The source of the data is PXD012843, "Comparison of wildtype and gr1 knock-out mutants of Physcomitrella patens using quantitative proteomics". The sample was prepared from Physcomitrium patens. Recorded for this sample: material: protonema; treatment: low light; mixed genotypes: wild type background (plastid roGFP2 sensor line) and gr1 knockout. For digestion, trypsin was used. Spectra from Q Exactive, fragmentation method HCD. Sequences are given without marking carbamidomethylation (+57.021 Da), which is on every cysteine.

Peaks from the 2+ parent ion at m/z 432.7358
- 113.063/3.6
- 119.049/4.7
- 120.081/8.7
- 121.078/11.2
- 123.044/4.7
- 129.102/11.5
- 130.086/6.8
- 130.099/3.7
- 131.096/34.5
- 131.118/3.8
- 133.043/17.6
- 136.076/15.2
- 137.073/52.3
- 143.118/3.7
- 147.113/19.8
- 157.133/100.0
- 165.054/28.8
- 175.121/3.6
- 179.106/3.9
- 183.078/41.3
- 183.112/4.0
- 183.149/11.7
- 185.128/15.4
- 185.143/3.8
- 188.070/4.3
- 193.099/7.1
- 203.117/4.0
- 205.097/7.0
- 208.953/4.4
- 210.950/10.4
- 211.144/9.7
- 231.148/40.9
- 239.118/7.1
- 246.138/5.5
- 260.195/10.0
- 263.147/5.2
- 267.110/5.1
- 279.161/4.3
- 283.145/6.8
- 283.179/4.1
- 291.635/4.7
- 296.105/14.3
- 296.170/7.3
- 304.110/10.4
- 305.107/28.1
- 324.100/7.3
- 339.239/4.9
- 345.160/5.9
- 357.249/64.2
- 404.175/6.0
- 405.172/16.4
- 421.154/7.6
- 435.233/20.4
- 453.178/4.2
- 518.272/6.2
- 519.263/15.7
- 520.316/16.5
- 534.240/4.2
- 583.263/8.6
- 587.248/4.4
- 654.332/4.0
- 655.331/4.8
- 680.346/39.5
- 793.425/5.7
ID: ALCYPLK
Est. probability: 99%
Molecular formula: C40H65N9O10S
Error: -0.5 ppm
Intensity explained: 40%
Cleavages seen: 6 of 6
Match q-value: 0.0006
Peak labels: y1 147.113, y2 260.195, y3 357.249, y4 520.316, y5 680.346, y6 793.425, b2 185.128, b3 345.160, y1-18 129.102, y1-17 130.086, y3-18 339.239, a2 157.133, int CYP 421.154, int LCYP 534.240, immonium C(cam) 133.043, immonium Y 136.076